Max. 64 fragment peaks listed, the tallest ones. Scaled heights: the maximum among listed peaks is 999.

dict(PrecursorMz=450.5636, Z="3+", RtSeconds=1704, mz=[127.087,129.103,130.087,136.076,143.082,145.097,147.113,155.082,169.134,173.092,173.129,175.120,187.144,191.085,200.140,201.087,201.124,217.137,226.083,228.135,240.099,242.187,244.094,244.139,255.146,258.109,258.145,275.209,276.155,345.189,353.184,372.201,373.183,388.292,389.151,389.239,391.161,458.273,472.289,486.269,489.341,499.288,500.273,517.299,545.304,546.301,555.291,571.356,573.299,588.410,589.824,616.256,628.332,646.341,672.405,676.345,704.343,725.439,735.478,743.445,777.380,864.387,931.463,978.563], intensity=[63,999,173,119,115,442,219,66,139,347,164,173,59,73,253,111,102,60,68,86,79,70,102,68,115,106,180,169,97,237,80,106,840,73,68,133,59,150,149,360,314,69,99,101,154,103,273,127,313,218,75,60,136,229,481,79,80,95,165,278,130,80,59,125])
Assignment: RSQ(deam)ISMEQLEK (firm, 98%)
Molecular formula: C55H96N16O21S
Precursor error: +2.4 ppm
Intensity explained: 48%
Backbone bonds with an ion: 9 of 10
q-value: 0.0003
Order not fixed by the main ion series: R1-S2
Assignments:
y(1)-H2O	129.103
y(1)-NH3	130.087
y(1)	147.113
b(2)	244.139
y(2)-H2O	258.145
y(2)	276.155
a(3)	345.189
b(3)	373.183
internal MEQ	389.151
y(3)	389.239
a(4)	458.273
b(4)	486.269
y(4)-H2O	499.288
y(4)-NH3	500.273
y(4)	517.299
a(5)	545.304
b(5)-H2O	555.291
b(5)	573.299
y(5)-H2O	628.332
y(5)	646.341
a(6)	676.345
b(6)	704.343
y(6)	777.380

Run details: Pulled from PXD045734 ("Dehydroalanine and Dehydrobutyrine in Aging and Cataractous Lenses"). Organism(s): Homo sapiens. Recorded for this sample: material: lens fiber cells; extract: urea-insoluble fraction. The peptides come from proteins digested with trypsin. Tandem mass spectra were obtained on Q Exactive by means of HCD fragmentation.